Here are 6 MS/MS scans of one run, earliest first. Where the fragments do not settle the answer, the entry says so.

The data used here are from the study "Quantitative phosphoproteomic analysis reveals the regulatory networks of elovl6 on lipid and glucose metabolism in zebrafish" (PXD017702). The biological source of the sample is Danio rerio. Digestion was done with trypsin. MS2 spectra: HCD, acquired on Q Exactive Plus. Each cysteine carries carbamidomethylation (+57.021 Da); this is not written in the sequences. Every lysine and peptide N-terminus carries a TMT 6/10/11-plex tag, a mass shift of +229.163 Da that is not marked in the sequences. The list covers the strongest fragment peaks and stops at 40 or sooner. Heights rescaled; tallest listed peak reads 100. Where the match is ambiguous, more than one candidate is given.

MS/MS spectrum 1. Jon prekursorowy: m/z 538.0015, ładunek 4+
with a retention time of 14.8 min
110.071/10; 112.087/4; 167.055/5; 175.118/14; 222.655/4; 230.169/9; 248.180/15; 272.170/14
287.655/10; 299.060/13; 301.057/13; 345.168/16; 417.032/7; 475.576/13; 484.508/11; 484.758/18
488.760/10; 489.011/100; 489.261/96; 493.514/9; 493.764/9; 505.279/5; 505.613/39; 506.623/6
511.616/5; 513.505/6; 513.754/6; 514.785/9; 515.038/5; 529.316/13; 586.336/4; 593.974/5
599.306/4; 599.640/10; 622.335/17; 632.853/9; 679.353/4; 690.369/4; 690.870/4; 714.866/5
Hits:
#1 ALDGHKS[Phospho]DDS[Phospho]SSRR, 0.55
#2 ALDGHKS[Phospho]DDSS[Phospho]SRR, 0.15
#3 ALDGHKS[Phospho]DDSSS[Phospho]RR, 0.15
Too few site-determining ions to place the modification firmly.
Ion assignments for the first candidate: 175.118 -> y1 +R | 505.279 -> y4 +SSR | 529.316 -> b3 +ALD | 586.336 -> b4 +G | 287.655 -> y5-H3PO4 2+ | 345.168 -> y6-H3PO4 2+ | 632.853 -> b8-H3PO4 2+ | 690.369 -> b9-H3PO4 2+ | 513.505 -> parent-H3PO4 4+ | 110.071 -> immonium H | 112.087 -> immonium R-NH3 | 230.169 -> whole tag | 513.754 -> parent-H3PO4 4+ iso1 | 690.870 -> b9-H3PO4 2+ iso1

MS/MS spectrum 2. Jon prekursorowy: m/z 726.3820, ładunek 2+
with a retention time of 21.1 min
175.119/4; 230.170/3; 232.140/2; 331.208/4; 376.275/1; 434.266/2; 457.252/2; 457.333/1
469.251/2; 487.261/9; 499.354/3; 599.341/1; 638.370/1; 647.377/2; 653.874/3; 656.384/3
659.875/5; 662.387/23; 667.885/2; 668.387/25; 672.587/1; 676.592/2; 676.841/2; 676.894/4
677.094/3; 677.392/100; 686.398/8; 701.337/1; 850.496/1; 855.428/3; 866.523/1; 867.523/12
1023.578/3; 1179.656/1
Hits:
#1 LRPVGDSS[Phospho]VGR, 0.65
#2 LRPVGDS[Phospho]SVGR, 0.30
Too few site-determining ions to place the modification firmly.
Ion assignments for the first candidate: 175.119 -> y1 +R | 232.140 -> y2 +G | 331.208 -> y3 +V | 499.354 -> b2 +LR | 867.523 -> b6 | 434.266 -> b6 2+ | 487.261 -> y5-H3PO4 | 855.428 -> y9-H3PO4 | 850.496 -> b6-NH3 | 1023.578 -> b8-H3PO4 | 1179.656 -> b10-H3PO4 | 677.392 -> parent-H3PO4 2+ | 230.170 -> whole tag

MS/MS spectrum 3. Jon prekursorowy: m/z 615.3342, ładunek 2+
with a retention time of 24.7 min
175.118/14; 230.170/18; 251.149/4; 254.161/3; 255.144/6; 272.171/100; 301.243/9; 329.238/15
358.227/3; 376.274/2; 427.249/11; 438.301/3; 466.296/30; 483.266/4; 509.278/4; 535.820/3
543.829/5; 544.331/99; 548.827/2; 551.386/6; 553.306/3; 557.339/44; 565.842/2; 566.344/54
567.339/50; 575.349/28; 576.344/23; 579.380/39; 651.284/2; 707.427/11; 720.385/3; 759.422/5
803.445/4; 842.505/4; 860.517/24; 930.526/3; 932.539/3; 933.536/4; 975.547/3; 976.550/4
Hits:
#1 VHIPTT[Phospho]PR, 0.90
#2 VHIPT[Phospho]TPR, 0.05
Too few site-determining ions to place the modification firmly.
Ion assignments for the first candidate: 175.118 -> y1 +R | 272.171 -> y2 +P | 651.284 -> y5 +PTT[Phospho] | 329.238 -> b1 +V | 466.296 -> b2 +H | 579.380 -> b3 +I | 254.161 -> y2-H2O | 255.144 -> y2-NH3 | 553.306 -> y5-H3PO4 | 803.445 -> y7-H3PO4 | 860.517 -> b6-H3PO4 | 301.243 -> a1 | 438.301 -> a2 | 551.386 -> a3 | 566.344 -> parent-H3PO4 2+ | 251.149 -> internal-HI | 230.170 -> whole tag

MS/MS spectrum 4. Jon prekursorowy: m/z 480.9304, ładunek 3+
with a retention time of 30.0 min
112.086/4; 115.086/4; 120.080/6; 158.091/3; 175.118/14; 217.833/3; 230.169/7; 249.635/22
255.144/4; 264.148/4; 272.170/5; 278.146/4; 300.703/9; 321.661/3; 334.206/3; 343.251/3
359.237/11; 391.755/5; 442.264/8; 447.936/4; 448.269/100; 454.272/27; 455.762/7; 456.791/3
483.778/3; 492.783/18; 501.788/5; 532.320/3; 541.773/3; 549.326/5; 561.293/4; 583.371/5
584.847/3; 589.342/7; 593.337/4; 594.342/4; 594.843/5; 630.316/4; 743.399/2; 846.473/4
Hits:
#1 LTRLS[Phospho]SDLAR, 0.98
Ion assignments: 175.118 -> y1 +R | 359.237 -> y3 +LA | 561.293 -> y5 +SD | 343.251 -> b1 +L | 300.703 -> b3 2+ +TR | 541.773 -> b7 2+ | 158.091 -> y1-NH3 | 630.316 -> y6-H3PO4 | 743.399 -> y7-H3PO4 | 583.371 -> b3-NH3 | 391.755 -> b5-H3PO4 2+ | 492.783 -> b7-H3PO4 2+ | 549.326 -> b8-H3PO4 2+ | 584.847 -> b9-H3PO4 2+ | 448.269 -> parent-H3PO4 3+ | 112.086 -> immonium R-NH3 | 230.169 -> whole tag

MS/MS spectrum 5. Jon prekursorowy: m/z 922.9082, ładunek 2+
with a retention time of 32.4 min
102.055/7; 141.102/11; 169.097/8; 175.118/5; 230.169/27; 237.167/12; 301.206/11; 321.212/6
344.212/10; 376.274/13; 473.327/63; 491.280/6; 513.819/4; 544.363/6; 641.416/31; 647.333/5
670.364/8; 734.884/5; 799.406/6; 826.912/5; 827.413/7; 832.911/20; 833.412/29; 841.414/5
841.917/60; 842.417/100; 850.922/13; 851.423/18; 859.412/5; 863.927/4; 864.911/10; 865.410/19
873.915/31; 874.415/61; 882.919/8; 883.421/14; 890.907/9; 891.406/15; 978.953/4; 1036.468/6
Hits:
#1 NFS[Phospho]SLSYSGPSM[Oxidation]SR, 0.35
#2 NFSS[Phospho]LSYSGPSM[Oxidation]SR, 0.30
#3 NFSSLS[Phospho]YSGPSM[Oxidation]SR, 0.10
#4 NFSSLSY[Phospho]SGPSM[Oxidation]SR, 0.05
Too few site-determining ions to place the modification firmly.
Ion assignments for the first candidate: 175.118 -> y1 +R | 344.212 -> b1 +N | 491.280 -> b2 +F | 647.333 -> b4-H3PO4 | 873.915 -> parent-H3PO4 2+ | 890.907 -> parent-CH4SO 2+ | 230.169 -> whole tag | 874.415 -> parent-H3PO4 2+ iso1 | 891.406 -> parent-CH4SO 2+ iso1

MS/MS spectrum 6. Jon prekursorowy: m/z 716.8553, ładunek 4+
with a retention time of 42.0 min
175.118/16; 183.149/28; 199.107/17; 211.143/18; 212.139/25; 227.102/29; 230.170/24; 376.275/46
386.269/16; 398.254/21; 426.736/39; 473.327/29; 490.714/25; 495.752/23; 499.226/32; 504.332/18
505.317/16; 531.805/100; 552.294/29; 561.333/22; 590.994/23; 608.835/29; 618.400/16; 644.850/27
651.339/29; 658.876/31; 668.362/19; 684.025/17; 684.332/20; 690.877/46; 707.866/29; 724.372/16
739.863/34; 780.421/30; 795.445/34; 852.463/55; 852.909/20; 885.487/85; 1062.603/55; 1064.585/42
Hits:
#1 RPAS[Phospho]TVS[Phospho]LLM[Oxidation]DPEPLGPHTATIR, 0.55
#2 RPAS[Phospho]T[Phospho]VSLLM[Oxidation]DPEPLGPHTATIR, 0.20
#3 RPAST[Phospho]VS[Phospho]LLM[Oxidation]DPEPLGPHTATIR, 0.15
Too few site-determining ions to place the modification firmly.
Ion assignments for the first candidate: 175.118 -> y1 +R | 561.333 -> y5 | 795.445 -> y7 +PH | 852.463 -> y8 +G | 426.736 -> y8 2+ | 1062.603 -> y10 +PL | 531.805 -> y10 2+ | 644.850 -> y12 2+ +PE | 386.269 -> b1 +R | 495.752 -> b7-H3PO4 2+ | 552.294 -> b8-H3PO4 2+ | 608.835 -> b9-H3PO4 2+ | 739.863 -> b11-H3PO4 2+ | 852.909 -> b13-H3PO4 2+ | 183.149 -> internal-PL-CO | 199.107 -> internal-PE-CO | 211.143 -> internal-PL | 227.102 -> internal-PE | 230.170 -> whole tag